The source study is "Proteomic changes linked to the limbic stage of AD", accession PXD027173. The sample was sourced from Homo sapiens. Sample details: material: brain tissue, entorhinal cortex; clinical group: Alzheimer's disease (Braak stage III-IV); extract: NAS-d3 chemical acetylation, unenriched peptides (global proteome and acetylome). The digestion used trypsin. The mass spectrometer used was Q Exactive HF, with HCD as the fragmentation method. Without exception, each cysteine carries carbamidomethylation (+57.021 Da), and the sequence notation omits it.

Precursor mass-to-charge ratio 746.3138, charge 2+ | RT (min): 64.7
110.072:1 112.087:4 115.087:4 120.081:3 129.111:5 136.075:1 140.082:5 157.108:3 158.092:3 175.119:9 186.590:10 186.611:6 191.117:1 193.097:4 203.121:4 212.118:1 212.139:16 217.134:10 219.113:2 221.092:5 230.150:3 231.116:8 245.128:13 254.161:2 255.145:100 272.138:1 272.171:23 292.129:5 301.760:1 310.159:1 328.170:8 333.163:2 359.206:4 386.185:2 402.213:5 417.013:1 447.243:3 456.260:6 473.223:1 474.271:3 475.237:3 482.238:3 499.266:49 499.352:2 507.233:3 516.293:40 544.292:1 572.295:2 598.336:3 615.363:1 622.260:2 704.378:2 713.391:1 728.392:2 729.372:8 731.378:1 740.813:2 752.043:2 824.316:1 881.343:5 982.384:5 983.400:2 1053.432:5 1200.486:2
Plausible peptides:
1) GYAFATGSDDATCR (90%)
Modified residues: only the fixed ones | Molecular formula: C61H90N18O24S | Error: +2.3 ppm | Explained intensity: 14% | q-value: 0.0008 | Protein match: Guanine nucleotide-binding protein subunit beta-4 (GNB4, Q9HAV0) | Protein positions: 238-251 | Neutral mass: 1490.613 Da | Peptide ends: one end was not made by the enzyme
Fragment matches:
112.087,Imm-R-NH3
120.081,Imm-F
136.075,Imm-Y
157.108,y1-H2O
158.092,y1-NH3
175.119,y1
193.097,a2
221.092,b2
292.129,b3
507.233,y4
622.260,y5
824.316,y7
881.343,y8
982.384,y9
1053.432,y10
1200.486,y11